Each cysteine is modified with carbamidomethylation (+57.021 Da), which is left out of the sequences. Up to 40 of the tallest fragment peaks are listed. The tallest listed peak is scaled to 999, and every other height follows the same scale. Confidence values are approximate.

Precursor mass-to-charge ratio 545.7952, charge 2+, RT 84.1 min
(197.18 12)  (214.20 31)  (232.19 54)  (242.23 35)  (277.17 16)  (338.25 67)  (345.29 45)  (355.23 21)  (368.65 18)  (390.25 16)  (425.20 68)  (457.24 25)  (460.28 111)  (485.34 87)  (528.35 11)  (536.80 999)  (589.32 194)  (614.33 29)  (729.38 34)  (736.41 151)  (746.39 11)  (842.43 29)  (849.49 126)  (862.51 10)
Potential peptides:
1. QILFEDIGR	almost certain
Modifications: none
Theoretical neutral mass: 1089.5819 Da
Error: -5.5 ppm
Matched intensity: 94%
Bond coverage: 6 of 8
Protein match: Mitochondrial-processing peptidase subunit alpha (AB1Y20_007074, A0AB34J273)
Location: 407-415
Neutral mass: 1089.576 Da
Residues whose order the peaks leave open: Q1-I2, G8-R9
What each peak is: 232.19 y_2, 345.29 y_3, 460.28 y_4, 589.32 y_5, 736.41 y_6, 849.49 y_7, 425.20 y_7^2+, 242.23 b_2, 355.23 b_3, 746.39 b_6, 338.25 b_3-NH3, 485.34 b_4-NH3, 614.33 b_5-NH3, 729.38 b_6-NH3, 842.43 b_7-NH3, 536.80 prec-H2O^2+

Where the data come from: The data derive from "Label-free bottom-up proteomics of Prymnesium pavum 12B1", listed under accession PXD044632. The origin of the sample is Prymnesium parvum. Experimental condition: strain: 12B1; material: lyophilized cell pellet; extract: tryptic peptides (urea/SDS lysate). Protease used: trypsin. Instrument: Orbitrap Fusion, CID. Low-resolution MS/MS; allow 0.5 m/z on fragment masses.